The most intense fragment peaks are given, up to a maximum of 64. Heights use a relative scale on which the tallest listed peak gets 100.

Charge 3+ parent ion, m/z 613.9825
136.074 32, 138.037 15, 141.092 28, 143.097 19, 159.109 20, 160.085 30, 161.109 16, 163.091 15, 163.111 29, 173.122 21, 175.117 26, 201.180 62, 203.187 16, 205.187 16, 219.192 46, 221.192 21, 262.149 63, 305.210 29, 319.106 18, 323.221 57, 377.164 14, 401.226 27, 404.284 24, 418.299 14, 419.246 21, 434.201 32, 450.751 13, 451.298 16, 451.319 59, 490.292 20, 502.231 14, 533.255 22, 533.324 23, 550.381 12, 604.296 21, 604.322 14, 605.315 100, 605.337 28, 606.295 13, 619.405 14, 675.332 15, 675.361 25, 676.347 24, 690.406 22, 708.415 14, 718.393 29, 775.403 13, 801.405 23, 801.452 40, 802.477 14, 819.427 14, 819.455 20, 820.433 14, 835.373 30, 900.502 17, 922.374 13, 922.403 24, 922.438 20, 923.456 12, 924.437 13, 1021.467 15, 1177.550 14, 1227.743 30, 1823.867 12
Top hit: [+304.2054]-NADITVSC[+57.0215]AAVGDSR [99%]
Precursor error: +8.5 ppm
Stretches of unproven order: G12-D13
Peak identities: 605.32: b3+, 262.15: y2+, 801.45: b5-H2O+, 434.20: y4+, 835.37: y8+, 305.21: whole tag, 718.39: b4+, 175.12: y1+, 922.40: y9+, 533.26: y5+, 690.41: a4+, 604.30: y6+, 419.25: b1+, 819.46: b5+, 490.29: b2+, 319.11: int. SC[+57.0215]A, 900.50: b6-H2O+, 1021.47: y10+, 675.33: y7+, 502.23: y10-H2O++

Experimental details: The specimen is from Arachis hypogaea. Sample conditions: run type: fraction series; material: shell; extract: high-pH reversed-phase peptide fraction; itraq channels: mixed treatment conditions. Digestion protease: trypsin. Measurements were performed with TripleTOF 5600 as the instrument.